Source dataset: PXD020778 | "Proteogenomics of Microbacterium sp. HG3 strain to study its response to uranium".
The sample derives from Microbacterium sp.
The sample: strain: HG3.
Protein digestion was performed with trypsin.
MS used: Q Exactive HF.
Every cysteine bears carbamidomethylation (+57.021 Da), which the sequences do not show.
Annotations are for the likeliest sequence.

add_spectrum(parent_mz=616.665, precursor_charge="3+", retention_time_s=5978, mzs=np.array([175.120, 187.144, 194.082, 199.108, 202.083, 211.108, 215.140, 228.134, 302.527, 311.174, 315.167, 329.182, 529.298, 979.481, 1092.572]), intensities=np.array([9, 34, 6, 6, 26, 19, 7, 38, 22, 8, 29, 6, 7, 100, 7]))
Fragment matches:
mz,ion
979.48,y7
228.13,b2
187.14,int(TI-CO)
315.17,int(ISN)
202.08,int(SN)
211.11,b2-NH3
175.12,y1
311.17,b3-H2O
215.14,int(TI)
1092.57,y8
529.30,b5
329.18,b3
Candidates:
1. VQTISNLIPFHEFFR - fairly high
Modifications: none; Molecular formula: C88H130N22O22; Share of listed intensity explained: 89%; Bonds covered: 6 of 14; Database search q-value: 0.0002; Precursor neutral mass: 1846.973 Da